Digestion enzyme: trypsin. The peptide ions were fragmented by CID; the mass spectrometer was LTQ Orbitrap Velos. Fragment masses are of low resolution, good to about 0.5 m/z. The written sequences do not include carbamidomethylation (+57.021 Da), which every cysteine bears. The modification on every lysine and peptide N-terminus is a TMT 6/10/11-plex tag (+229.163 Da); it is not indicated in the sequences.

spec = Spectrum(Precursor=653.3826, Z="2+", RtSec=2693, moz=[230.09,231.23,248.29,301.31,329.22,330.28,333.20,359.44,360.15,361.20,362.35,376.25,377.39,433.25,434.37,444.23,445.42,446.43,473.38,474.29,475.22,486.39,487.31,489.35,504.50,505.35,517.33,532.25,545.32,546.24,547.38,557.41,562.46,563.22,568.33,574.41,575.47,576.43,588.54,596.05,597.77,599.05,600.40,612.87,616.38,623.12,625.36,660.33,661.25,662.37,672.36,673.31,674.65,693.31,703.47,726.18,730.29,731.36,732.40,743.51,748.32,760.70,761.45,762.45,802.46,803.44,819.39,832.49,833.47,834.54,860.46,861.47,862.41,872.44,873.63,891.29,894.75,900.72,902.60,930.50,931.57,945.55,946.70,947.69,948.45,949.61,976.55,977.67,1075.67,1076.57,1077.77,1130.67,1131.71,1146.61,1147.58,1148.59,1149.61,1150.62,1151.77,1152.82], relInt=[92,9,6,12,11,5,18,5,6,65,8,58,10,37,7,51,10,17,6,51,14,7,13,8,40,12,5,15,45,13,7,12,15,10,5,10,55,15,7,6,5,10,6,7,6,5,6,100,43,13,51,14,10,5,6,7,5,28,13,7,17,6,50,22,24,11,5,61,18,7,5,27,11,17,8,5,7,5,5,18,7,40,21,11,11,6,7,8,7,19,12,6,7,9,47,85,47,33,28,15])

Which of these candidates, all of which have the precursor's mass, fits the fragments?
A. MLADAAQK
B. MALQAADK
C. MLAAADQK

Option A. b and y ions with a match: 14 for A, 9 for B and 12 for C.

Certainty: 99%
Fragment annotation: 376.25 [y1 +K] | 504.50 [y2 +Q] | 575.47 [y3 +A] | 761.45 [y5 +DA] | 832.49 [y6 +A] | 945.55 [y7 +L] | 473.38 [y7^2] | 361.20 [b1 +M] | 474.29 [b2 +L] | 545.32 [b3 +A] | 660.33 [b4 +D] | 731.36 [b5 +A] | 802.46 [b6 +A] | 930.50 [b7 +Q] | 486.39 [y2-H2O] | 487.31 [y2-NH3] | 557.41 [y3-H2O] | 743.51 [y5-H2O] | 333.20 [a1] | 446.43 [a2] | 517.33 [a3] | 362.35 [b1 iso1] | 377.39 [y1 iso1] | 475.22 [b2 iso1] | 505.35 [y2 iso1] | 546.24 [b3 iso1] | 576.43 [y3 iso1] | 661.25 [b4 iso1] | 732.40 [b5 iso1] | 762.45 [y5 iso1] | 803.44 [b6 iso1] | 833.47 [y6 iso1] | 931.57 [b7 iso1] | 946.70 [y7 iso1]